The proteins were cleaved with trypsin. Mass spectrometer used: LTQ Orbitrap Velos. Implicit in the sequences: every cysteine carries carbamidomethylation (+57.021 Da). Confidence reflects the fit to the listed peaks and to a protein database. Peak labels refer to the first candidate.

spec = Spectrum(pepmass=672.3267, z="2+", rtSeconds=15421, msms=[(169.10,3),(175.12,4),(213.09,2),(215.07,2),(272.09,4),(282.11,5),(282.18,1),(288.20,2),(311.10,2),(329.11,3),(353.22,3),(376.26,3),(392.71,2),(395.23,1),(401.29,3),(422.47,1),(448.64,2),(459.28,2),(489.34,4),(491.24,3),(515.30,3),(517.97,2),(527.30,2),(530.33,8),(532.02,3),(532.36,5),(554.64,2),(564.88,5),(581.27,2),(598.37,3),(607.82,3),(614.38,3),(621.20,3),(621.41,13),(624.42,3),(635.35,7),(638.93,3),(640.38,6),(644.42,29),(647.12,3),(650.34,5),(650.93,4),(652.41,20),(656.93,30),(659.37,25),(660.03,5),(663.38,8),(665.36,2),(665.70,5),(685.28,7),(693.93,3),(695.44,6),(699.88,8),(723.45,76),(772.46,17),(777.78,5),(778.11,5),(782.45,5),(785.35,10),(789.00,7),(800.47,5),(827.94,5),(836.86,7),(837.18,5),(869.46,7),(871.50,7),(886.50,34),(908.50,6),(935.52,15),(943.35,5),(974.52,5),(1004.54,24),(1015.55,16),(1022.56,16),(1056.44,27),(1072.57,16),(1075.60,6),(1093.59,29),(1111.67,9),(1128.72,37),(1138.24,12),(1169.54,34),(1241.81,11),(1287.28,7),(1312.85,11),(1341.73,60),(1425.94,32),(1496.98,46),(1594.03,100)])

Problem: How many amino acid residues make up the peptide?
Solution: The peptide has 12 residues.

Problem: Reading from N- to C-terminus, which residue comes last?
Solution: R (arginine).

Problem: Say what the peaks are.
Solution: 175.12 y1, 288.20 y2, 401.29 y3, 530.33 y4, 659.37 y5, 772.46 y6, 886.50 y7, 1015.55 y8, 1072.57 y9, 215.07 b2, 272.09 b3, 329.11 b4, 685.28 b7, 943.35 b9, 1056.44 b10, 1169.54 b11, 869.46 y7-NH3, 311.10 b4-H2O

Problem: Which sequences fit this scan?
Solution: {"[Acetyl]-GDGGENLEELIR": "99%"}

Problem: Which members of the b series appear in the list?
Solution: b2, b3, b4, b7, b9, b10 and b11.